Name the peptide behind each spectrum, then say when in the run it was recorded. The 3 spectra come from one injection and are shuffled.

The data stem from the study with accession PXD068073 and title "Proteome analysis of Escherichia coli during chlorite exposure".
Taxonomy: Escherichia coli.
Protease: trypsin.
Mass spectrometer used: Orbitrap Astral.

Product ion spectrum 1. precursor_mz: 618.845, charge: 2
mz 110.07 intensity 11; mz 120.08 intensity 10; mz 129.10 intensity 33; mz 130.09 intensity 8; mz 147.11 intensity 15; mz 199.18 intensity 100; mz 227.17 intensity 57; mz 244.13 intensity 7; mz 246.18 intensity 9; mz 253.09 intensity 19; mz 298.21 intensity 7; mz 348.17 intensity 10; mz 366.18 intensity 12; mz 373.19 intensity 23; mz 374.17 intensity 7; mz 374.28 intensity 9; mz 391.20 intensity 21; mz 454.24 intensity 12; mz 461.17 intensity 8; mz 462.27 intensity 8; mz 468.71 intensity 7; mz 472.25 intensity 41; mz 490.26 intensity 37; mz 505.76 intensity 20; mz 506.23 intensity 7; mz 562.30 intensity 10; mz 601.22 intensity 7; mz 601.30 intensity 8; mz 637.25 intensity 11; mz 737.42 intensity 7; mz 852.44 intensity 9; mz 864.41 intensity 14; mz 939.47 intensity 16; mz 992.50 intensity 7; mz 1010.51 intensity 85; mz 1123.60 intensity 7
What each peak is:
199.18: a2
1010.51: y9
227.17: b2
490.26: internal-FDKV
129.10: y1-H2O
391.20: internal-FDK
505.76: y9²⁺
939.47: y8
147.11: y1
562.30: y10²⁺
120.08: Imm-F
246.18: y2
852.44: y7
374.28: y3
130.09: y1-NH3
244.13: internal-DK
737.42: y6
992.50: y9-H2O
1123.60: y10
298.21: b3
Possible sequences:
1) IIASDTFDKVK [secure]
tR = 21.6 min

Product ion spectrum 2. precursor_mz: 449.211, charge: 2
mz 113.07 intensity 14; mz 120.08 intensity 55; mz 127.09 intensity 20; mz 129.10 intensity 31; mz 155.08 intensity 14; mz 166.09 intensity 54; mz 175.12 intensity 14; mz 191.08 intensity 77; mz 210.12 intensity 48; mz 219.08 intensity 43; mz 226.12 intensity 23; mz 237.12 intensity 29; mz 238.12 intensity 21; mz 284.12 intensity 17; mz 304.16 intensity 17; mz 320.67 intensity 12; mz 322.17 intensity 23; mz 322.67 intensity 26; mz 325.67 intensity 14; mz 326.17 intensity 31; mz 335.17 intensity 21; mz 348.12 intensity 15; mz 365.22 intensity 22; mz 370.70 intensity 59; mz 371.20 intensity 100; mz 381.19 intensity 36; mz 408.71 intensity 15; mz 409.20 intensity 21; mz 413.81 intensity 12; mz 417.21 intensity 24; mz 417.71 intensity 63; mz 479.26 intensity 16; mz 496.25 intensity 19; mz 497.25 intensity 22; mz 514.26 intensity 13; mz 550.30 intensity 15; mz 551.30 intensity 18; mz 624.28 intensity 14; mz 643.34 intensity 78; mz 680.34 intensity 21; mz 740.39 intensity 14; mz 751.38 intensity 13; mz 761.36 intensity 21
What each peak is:
191.08: a2
120.08: Imm-F
166.09: y1
219.08: b2
237.12: y2
417.21: prec-CH4SO²⁺
365.22: y3
284.12: b3-CH4SO
479.26: y4
550.30: y5
348.12: b3
155.08: b2-CH4SO
Possible sequences:
1) M(ox)AEANKAF [secure]
tR = 12.0 min

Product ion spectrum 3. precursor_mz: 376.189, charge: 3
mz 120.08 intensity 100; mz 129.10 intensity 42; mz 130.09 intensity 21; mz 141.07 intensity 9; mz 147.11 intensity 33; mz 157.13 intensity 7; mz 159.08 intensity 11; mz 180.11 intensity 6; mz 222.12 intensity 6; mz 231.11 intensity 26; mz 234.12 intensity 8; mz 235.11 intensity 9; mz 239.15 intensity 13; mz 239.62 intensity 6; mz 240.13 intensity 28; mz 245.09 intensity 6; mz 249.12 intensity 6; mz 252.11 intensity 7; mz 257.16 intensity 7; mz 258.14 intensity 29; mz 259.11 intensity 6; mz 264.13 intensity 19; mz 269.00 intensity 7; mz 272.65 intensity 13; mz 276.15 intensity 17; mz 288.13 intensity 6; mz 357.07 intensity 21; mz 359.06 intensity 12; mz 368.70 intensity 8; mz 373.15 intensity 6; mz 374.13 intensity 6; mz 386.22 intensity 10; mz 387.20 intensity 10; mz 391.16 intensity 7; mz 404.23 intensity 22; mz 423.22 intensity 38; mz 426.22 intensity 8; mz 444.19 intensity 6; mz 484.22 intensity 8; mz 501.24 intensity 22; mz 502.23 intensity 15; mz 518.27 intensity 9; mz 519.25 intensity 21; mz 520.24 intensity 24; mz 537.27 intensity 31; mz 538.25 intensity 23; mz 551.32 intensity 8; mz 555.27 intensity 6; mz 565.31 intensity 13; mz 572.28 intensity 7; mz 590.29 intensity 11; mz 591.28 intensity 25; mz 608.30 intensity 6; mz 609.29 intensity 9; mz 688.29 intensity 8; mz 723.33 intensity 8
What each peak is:
120.08: b2-H2O²⁺
129.10: y1-H2O
423.22: y3
147.11: y1
537.27: y4
258.14: y2-H2O
240.13: b2-NH3
591.28: y5-NH3
520.24: y4-NH3
404.23: b3
501.24: b4-H2O
519.25: b4
130.09: y1-NH3
276.15: y2
502.23: b4-NH3
239.15: b2-H2O
590.29: b5
387.20: b3-NH3
386.22: b3-H2O
723.33: y6
572.28: b5-H2O
391.16: internal-QFN(deam)
257.16: b2
608.30: y5
Possible sequences:
1) KQFN(deam)ANFEK [probable]
2) KQFNAN(deam)FEK [outside chance]
The peaks do not settle the modification site.
tR = 14.8 min